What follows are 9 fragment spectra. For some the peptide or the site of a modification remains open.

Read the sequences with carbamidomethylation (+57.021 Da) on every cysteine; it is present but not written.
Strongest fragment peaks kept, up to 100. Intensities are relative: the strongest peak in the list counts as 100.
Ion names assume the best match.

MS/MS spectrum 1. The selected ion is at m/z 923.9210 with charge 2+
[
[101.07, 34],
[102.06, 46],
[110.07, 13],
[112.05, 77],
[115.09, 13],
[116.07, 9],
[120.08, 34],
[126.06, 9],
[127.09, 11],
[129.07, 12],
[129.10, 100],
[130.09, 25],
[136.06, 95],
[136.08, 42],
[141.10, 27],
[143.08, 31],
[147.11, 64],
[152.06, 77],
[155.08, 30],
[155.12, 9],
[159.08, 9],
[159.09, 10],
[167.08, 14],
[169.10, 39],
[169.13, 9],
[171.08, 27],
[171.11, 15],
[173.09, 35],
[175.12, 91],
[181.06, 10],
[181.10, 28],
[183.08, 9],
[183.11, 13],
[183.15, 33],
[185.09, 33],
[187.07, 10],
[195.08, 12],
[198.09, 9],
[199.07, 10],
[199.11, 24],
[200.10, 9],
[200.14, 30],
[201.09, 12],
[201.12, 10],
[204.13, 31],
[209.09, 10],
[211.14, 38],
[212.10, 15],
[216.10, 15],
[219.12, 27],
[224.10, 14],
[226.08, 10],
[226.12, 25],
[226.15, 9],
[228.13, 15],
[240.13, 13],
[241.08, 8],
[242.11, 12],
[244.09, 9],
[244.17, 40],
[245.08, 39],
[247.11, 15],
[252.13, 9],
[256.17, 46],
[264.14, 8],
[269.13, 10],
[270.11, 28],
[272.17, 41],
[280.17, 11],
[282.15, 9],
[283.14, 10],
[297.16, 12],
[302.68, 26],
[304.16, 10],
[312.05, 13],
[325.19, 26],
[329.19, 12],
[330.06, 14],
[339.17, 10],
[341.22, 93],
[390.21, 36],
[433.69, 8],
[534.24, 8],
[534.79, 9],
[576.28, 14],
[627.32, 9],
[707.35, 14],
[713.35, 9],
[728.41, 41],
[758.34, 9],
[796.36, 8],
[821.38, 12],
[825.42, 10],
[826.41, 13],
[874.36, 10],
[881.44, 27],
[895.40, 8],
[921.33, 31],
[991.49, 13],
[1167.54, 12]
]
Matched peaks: 147.11 is y1 +K, 244.17 is y2 +P, 341.22 is y3 +P, 713.35 is y7, 881.44 is y9 +PA, 143.08 is b2 +AA, 256.17 is b3 +L, 129.10 is y1-H2O, 130.09 is y1-NH3, 226.15 is y2-H2O, 115.09 is a2, 102.06 is E immonium
Candidates:
* AALLNGDET[+79.9663]PAGDAEPPK as its M+1 isotope (0.75)
Measured neutral mass: 1845.827 Da (M+1 peak)

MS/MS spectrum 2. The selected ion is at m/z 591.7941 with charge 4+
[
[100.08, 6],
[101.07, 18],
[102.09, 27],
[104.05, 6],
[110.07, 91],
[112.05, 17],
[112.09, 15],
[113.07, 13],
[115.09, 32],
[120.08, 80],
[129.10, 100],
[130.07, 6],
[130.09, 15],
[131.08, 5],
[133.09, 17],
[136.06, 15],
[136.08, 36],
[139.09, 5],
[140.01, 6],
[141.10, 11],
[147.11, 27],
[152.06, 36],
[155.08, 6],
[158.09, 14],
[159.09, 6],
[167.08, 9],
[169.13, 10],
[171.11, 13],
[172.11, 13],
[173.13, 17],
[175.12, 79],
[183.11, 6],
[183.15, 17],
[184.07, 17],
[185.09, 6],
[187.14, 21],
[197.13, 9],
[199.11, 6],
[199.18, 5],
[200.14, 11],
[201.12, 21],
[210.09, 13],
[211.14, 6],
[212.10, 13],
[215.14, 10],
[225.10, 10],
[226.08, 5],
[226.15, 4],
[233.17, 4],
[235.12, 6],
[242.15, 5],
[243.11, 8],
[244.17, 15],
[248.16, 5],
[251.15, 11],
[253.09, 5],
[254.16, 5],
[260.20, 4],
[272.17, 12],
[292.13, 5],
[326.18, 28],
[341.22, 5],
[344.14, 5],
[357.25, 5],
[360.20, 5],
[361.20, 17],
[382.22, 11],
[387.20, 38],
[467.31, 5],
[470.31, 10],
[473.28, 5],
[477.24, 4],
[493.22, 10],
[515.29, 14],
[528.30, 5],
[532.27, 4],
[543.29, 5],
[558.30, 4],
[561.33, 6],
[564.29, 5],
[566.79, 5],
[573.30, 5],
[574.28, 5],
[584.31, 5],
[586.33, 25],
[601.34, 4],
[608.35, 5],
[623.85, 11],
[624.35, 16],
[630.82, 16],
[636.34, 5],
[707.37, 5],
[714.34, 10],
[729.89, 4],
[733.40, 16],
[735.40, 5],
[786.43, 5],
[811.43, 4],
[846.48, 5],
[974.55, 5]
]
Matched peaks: 175.12 is y1 +R, 387.20 is y3 +PD, 515.29 is y4 +K, 586.33 is y5 +A, 733.40 is y6 +F, 846.48 is y7 +L, 974.55 is y8 +Q, 608.35 is y10++ +LQ, 158.09 is y1-NH3, 543.29 is y9-NH3++, 811.43 is y14-NH3++, 131.08 is a2, 101.07 is Q immonium, 110.07 is H immonium, 112.09 is R-NH3 immonium, 120.08 is F immonium
Candidates:
* ASS[+79.9663]PTSLQASHLQQLFAKPDR as its M+2 isotope (0.40)
* ASSPTS[+79.9663]LQASHLQQLFAKPDR as its M+2 isotope (0.15)
* AS[+79.9663]SPTSLQASHLQQLFAKPDR as its M+2 isotope (0.15)
* ASSPTSLQAS[+79.9663]HLQQLFAKPDR as its M+2 isotope (0.10)
Measured neutral mass: 2363.147 Da (M+2 peak)

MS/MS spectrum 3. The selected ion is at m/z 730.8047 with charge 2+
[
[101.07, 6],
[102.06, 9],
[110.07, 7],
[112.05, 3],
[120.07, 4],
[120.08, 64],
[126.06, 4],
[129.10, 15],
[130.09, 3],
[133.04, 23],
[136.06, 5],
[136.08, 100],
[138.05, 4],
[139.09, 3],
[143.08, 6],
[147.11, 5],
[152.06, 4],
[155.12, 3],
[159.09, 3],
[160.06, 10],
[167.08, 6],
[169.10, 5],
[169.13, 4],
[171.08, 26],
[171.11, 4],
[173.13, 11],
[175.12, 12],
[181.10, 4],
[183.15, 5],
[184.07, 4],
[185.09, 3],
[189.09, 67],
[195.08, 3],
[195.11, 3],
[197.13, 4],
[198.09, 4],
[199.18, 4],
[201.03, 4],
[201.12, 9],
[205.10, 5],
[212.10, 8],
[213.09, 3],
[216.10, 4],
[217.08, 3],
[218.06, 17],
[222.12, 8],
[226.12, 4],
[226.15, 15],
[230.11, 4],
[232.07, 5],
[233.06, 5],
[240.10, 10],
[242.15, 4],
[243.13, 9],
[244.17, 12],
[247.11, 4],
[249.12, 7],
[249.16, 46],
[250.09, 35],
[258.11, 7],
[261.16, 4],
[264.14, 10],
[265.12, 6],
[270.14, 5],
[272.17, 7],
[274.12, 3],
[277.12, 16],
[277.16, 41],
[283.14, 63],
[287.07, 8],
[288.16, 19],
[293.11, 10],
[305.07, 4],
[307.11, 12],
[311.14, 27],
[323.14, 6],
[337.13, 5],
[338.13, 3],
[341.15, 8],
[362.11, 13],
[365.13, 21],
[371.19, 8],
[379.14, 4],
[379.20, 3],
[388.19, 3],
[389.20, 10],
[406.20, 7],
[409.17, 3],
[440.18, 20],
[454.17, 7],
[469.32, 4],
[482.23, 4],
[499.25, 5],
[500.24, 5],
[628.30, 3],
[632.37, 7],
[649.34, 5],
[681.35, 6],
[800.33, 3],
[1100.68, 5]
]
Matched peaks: 287.07 is y2 +ST[+79.9663], 311.14 is b2 +YF, 440.18 is b3 +E, 102.06 is y1-H3PO4, 189.09 is y2-H3PO4, 288.16 is y3-H3PO4, 389.20 is y4-H3PO4, 283.14 is a2, 371.19 is int(LEQ), 101.07 is Q immonium, 120.08 is F immonium, 136.08 is Y immonium
Candidates:
* YFEYLEQTVST[+79.9663] as its M+1 isotope (0.50)
* YFEYLEQTVS[+79.9663]T as its M+1 isotope (0.10)
Measured neutral mass: 1459.595 Da (M+1 peak)

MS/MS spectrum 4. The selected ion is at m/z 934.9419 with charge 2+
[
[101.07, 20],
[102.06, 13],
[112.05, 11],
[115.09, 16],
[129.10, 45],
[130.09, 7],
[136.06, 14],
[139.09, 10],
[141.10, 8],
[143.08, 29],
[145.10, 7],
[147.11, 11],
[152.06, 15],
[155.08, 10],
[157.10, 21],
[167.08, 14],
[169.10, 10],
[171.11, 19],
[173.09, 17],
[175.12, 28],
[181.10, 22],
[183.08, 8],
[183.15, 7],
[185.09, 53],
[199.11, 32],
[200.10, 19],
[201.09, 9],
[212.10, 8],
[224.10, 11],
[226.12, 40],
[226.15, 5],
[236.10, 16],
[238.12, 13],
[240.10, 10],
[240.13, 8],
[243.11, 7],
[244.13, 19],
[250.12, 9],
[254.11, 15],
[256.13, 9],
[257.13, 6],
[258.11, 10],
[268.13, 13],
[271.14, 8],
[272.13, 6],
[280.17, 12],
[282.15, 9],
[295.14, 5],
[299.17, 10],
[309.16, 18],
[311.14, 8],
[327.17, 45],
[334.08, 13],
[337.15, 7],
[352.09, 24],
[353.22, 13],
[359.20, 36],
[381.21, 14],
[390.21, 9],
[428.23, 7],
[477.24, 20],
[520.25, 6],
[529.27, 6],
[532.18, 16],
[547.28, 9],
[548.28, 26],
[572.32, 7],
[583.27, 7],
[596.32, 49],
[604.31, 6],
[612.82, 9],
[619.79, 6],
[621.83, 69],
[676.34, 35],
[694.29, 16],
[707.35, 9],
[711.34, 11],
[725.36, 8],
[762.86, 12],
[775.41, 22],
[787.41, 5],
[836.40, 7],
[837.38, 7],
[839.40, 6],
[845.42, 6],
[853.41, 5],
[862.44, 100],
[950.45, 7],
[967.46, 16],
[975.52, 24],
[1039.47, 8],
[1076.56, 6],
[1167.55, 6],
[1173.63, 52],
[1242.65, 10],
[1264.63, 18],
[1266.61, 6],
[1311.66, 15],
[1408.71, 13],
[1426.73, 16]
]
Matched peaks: 175.12 is y1 +R, 390.21 is y3 +TN, 477.24 is y4 +S, 548.28 is y5 +A, 676.34 is y6 +Q, 775.41 is y7 +V, 862.44 is y8 +S, 975.52 is y9 +I, 1076.56 is y10 +T, 1173.63 is y11 +P, 762.86 is y14++ +PSS[+79.9663], 143.08 is b2 +AA, 244.13 is b3 +T, 529.27 is b6 +TPS, 845.42 is y8-NH3, 1242.65 is y12-H3PO4, 621.83 is y12-H3PO4++, 1426.73 is y14-H3PO4, 226.12 is b3-H2O, 327.17 is b4-H2O, 115.09 is a2, 299.17 is int(VQA), 334.08 is int(PSS[+79.9663]-H2O), 352.09 is int(PSS[+79.9663]), 101.07 is Q immonium
Candidates:
* AATTPSS[+79.9663]PTISVQASTNR (0.98)
Modified residues: phosphorylation on S7 | Calculated monoisotopic mass: 1867.8677 Da | Explained intensity: 41% | Measured neutral mass: 1867.869 Da

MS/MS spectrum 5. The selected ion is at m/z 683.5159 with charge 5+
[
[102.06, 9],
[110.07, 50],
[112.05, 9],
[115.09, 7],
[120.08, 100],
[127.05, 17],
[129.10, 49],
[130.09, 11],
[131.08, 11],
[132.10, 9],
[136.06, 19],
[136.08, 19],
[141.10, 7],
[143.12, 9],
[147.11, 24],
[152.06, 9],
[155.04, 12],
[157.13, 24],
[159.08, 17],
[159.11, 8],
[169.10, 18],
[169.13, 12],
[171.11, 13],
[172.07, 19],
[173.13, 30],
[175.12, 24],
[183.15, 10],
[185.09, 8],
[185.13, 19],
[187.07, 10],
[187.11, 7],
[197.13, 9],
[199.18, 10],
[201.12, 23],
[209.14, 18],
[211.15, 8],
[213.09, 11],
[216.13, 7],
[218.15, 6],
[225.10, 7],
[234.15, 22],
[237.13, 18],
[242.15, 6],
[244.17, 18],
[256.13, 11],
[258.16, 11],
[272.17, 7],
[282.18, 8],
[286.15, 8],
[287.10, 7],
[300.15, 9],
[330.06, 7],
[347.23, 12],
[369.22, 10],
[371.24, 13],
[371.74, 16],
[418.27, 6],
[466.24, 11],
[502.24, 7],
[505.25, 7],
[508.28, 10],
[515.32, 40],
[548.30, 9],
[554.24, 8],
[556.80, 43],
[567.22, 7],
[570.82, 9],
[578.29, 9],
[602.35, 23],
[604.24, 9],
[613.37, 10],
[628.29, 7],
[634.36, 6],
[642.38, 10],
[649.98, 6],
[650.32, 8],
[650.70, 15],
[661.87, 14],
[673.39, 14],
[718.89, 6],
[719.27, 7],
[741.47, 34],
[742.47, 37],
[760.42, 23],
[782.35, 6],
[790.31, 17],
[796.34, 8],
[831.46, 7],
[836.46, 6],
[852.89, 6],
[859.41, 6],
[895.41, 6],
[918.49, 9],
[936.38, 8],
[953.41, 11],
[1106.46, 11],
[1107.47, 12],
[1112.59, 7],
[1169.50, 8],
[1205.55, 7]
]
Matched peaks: 147.11 is y1 +K, 234.15 is y2 +S, 347.23 is y3 +L, 418.27 is y4 +A, 515.32 is y5 +P, 258.16 is y5++, 602.35 is y6 +S, 673.39 is y7 +A, 760.42 is y8 +S, 831.46 is y9 +A, 918.49 is y10 +S, 508.28 is y11++ +P, 1112.59 is y12 +P, 556.80 is y12++, 172.07 is b2 +GN, 287.10 is b3 +D, 953.41 is b10, 1107.47 is b22++, 129.10 is y1-H2O, 130.09 is y1-NH3, 216.13 is y2-H2O, 201.12 is y4-NH3++, 548.30 is y12-NH3++, 155.04 is b2-NH3, 936.38 is b10-NH3, 1169.50 is b12-H3PO4, 256.13 is int(PSA), 282.18 is int(PAL), 300.15 is int(LAD), 110.07 is H immonium, 120.08 is F immonium
Candidates:
* GNDSVSHANAFS[+79.9663]LLADAGDHPGSPPSASASPALSK as its M+1 isotope (0.80)
* GNDSVSHANAFSLLADAGDHPGS[+79.9663]PPSASASPALSK as its M+1 isotope (0.15)
Measured neutral mass: 3412.543 Da (M+1 peak)

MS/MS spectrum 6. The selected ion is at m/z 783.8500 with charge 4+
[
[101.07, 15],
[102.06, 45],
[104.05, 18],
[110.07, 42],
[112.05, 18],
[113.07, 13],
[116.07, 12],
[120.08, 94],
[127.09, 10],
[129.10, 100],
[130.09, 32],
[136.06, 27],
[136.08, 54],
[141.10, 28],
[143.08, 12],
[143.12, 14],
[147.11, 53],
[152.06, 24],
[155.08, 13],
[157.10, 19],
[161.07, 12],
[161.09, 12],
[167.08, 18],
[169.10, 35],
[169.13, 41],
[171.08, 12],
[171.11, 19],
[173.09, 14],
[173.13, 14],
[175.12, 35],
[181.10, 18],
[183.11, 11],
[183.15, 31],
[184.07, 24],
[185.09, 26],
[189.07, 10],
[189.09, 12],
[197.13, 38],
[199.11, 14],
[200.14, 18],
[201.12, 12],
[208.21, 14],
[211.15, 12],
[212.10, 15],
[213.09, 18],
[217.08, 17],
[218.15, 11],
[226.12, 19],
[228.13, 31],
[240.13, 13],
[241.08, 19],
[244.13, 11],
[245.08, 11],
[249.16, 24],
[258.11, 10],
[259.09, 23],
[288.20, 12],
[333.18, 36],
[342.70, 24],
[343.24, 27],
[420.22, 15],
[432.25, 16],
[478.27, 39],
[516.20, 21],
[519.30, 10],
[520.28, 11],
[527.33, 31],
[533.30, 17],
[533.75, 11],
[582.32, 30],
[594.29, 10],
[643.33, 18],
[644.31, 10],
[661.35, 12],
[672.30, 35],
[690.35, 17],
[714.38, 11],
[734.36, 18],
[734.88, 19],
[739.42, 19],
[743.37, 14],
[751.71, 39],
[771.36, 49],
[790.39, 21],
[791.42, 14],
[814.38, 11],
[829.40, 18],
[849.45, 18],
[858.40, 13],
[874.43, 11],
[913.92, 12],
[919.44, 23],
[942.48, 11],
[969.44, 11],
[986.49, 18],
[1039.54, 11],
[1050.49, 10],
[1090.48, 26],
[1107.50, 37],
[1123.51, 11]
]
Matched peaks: 147.11 is y1 +K, 333.18 is y3 +GE, 432.25 is y4 +V, 533.30 is y5 +T, 661.35 is y6 +Q, 790.39 is y7 +E, 919.44 is y8 +E, 1050.49 is y9 +M, 1107.50 is y10 +G, 516.20 is b4, 672.30 is b6 +GV, 771.36 is b7 +V, 858.40 is b8 +S, 986.49 is b9 +K, 129.10 is y1-H2O, 130.09 is y1-NH3, 643.33 is y6-H2O, 1090.48 is y10-NH3, 913.92 is b17-H3PO4++, 743.37 is a7, 228.13 is int(AVG), 101.07 is Q immonium, 102.06 is E immonium, 104.05 is M immonium
Candidates:
* DREDGVVSKS[+79.9663]VVDEEEAVGMEEQTVGEK as its M+2 isotope (0.98)
Modified residues: phosphorylation on S10 | Calculated monoisotopic mass: 3129.3697 Da | Explained intensity: 31% | Measured neutral mass: 3131.371 Da (M+2 peak)

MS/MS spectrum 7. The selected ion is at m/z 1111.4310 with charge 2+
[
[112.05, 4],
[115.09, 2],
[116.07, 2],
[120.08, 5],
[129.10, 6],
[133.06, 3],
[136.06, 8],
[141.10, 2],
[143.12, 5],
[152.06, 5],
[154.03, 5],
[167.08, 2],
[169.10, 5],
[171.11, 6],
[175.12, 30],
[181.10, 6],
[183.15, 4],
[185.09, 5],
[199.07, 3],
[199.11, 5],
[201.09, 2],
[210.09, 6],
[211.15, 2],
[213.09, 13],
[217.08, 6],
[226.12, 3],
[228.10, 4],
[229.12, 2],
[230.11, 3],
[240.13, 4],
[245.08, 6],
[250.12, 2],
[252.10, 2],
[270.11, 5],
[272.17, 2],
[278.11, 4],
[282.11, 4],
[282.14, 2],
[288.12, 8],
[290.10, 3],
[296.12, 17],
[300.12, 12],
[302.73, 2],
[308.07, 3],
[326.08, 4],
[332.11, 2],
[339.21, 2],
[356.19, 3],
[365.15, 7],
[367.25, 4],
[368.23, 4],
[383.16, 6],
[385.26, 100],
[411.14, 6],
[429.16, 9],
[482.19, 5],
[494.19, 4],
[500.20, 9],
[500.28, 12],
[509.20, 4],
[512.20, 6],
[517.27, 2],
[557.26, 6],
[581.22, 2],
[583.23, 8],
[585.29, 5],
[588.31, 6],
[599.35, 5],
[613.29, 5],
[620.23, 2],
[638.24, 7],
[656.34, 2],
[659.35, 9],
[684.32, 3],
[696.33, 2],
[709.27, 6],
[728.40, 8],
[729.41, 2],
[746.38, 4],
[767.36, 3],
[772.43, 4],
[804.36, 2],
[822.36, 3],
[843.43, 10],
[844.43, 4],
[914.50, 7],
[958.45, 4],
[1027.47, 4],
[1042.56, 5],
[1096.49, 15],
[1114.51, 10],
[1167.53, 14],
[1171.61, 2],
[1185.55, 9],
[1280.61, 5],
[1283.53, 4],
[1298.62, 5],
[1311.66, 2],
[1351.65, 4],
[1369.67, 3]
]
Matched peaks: 175.12 is y1 +R, 385.26 is y3 +PL, 500.28 is y4 +D, 599.35 is y5 +V, 728.40 is y6 +E, 958.45 is y8 +DD, 1283.53 is y11 +ASS[+79.9663], 326.08 is b3 +GST[+79.9663], 367.25 is y3-H2O, 368.23 is y3-NH3, 1027.47 is y9-H3PO4, 1114.51 is y10-H3PO4, 1185.55 is y11-H3PO4, 1298.62 is y12-H3PO4, 1369.67 is y13-H3PO4, 228.10 is b3-H3PO4, 308.07 is b3-H2O, 270.11 is int(SEA-H2O), 282.11 is int(PDS-H2O), 288.12 is int(SEA), 300.12 is int(PDS), 332.11 is int(DSE), 429.16 is int(PDSE), 500.20 is int(PDSEA), 613.29 is int(PDSEAL)
Candidates:
* GST[+79.9663]PDSEALASS[+79.9663]DDEVDPLR as its M+1 isotope (0.55)
* GST[+79.9663]PDSEALAS[+79.9663]SDDEVDPLR as its M+1 isotope (0.20)
* GS[+79.9663]TPDSEALASS[+79.9663]DDEVDPLR as its M+1 isotope (0.15)
* GS[+79.9663]TPDSEALAS[+79.9663]SDDEVDPLR as its M+1 isotope (0.05)
Measured neutral mass: 2220.847 Da (M+1 peak)

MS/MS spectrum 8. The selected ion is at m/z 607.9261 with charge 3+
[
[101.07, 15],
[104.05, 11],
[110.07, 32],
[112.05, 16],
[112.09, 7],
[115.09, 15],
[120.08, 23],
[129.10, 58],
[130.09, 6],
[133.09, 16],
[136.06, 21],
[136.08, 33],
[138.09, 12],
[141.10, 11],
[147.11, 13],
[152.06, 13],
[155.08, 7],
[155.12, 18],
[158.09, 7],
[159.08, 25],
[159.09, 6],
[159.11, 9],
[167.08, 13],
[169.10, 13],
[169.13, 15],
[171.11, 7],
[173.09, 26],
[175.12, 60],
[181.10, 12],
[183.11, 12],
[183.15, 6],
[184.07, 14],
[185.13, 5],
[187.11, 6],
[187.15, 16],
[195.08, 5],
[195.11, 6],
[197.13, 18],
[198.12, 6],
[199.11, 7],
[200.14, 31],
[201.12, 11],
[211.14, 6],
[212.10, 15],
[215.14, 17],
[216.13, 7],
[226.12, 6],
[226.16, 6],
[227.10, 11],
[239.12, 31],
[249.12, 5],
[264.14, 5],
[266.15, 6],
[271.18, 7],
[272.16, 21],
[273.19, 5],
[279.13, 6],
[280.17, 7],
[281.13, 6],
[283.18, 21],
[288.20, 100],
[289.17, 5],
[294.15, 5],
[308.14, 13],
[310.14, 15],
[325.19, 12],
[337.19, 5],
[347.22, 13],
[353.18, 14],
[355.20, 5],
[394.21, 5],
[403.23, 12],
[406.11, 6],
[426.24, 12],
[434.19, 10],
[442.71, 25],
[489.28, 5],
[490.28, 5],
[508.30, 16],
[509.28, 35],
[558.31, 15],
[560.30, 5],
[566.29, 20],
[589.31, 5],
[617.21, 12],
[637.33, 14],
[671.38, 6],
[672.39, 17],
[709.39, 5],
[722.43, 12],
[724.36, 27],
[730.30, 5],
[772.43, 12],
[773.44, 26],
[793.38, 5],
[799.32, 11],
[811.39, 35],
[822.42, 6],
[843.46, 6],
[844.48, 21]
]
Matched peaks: 175.12 is y1 +R, 288.20 is y2 +L, 403.23 is y3 +D, 566.29 is y4 +Y, 637.33 is y5 +A, 724.36 is y6 +S, 811.39 is y7 +S, 239.12 is b2 +TH, 406.11 is b3 +S[+79.9663], 617.21 is b5 +PN, 730.30 is b6 +I, 158.09 is y1-NH3, 271.18 is y2-NH3, 793.38 is y7-H2O, 308.14 is b3-H3PO4, 799.32 is b7-H3PO4, 325.19 is int(PNI), 110.07 is H immonium, 112.09 is R-NH3 immonium, 136.08 is Y immonium
Candidates:
* THS[+79.9663]PNIS[+79.9663]ISSAYDLR as its M+1 isotope (0.95)
Modified residues: phosphorylation on S3 and phosphorylation on S7 | Calculated monoisotopic mass: 1819.7543 Da | Explained intensity: 31% | Measured neutral mass: 1820.756 Da (M+1 peak)

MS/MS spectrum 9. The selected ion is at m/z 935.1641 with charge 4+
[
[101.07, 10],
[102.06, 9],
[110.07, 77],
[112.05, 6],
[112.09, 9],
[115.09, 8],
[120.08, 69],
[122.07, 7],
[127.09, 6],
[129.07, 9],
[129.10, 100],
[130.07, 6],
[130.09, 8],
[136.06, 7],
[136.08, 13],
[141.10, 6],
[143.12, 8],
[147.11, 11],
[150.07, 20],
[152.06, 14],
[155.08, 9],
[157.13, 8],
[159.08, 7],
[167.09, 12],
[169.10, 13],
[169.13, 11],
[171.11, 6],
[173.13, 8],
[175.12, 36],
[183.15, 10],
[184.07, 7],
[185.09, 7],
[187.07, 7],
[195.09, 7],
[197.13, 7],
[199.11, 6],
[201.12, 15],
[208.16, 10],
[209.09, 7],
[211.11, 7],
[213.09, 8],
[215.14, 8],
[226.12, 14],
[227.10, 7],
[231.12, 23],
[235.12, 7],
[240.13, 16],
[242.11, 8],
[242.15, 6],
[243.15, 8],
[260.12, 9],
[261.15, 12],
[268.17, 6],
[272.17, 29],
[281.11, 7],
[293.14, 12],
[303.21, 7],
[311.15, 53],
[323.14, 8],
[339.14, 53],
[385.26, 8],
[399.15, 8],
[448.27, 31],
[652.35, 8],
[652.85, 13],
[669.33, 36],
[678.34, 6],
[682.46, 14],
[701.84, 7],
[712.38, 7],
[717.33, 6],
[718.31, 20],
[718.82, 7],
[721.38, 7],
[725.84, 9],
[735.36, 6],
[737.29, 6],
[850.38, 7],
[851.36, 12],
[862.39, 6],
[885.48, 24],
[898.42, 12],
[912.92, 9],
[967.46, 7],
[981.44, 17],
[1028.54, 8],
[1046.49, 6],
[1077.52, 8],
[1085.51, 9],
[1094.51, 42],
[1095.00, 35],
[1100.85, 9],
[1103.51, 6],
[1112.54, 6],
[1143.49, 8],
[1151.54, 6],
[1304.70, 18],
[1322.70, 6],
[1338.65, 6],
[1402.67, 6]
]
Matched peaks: 175.12 is y1 +R, 735.36 is y6, 898.42 is y7 +Y, 718.31 is y11++, 1143.49 is y19++, 339.14 is b4, 737.29 is b8, 850.38 is b9 +L, 725.84 is b14++, 967.46 is y8-H3PO4, 669.33 is y11-H3PO4++, 862.39 is y15-H3PO4++, 912.92 is y16-H3PO4++, 981.44 is y17-H3PO4++, 1094.51 is y19-H3PO4++, 184.07 is b3-H2O, 717.33 is b14-NH3++, 311.15 is a4, 399.15 is int(PDAD), 101.07 is Q immonium, 102.06 is E immonium, 110.07 is H immonium, 112.09 is R-NH3 immonium, 136.08 is Y immonium
Candidates:
* GSGHPDADLMNNKLPEHTSPSDVRDS[+79.9663]YTTEQTR as its M+2 isotope (0.80)
Measured neutral mass: 3736.627 Da (M+2 peak)

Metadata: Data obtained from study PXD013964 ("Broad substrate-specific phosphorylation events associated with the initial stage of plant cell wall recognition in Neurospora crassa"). Material from Neurospora crassa was analysed. The digestion used trypsin. The experiment used Q Exactive as its mass spectrometer.